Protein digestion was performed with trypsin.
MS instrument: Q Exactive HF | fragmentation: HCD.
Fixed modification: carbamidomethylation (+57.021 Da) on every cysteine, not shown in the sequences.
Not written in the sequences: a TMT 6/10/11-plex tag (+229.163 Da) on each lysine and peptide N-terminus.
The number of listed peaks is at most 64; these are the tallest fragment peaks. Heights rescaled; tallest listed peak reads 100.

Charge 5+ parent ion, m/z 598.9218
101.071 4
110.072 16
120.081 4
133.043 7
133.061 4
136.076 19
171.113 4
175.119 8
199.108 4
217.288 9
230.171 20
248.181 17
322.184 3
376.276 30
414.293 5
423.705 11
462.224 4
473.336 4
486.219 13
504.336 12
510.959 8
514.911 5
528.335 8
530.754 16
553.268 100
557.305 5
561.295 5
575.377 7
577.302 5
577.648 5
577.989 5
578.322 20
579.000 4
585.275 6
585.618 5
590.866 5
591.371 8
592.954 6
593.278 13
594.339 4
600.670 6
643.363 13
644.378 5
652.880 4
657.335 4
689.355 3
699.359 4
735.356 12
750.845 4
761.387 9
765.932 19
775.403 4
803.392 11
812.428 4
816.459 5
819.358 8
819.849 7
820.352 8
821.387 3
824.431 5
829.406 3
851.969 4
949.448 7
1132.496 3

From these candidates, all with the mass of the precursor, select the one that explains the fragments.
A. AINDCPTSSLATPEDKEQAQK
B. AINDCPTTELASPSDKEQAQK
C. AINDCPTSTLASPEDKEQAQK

A

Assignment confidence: 99%
Interpreted peaks: {"y1": 376.276, "tag ion": 230.171, "y9^2": 765.932, "b4": 643.363, "y2": 504.336, "b5": 803.392, "b3": 528.335, "y9^3": 510.959, "Imm-C(cam)": 133.043, "y3": 575.377, "y10^2": 816.459, "b2": 414.293, "Imm-Q": 101.071, "y7^2": 652.880, "a5": 775.403, "y11^2": 851.969}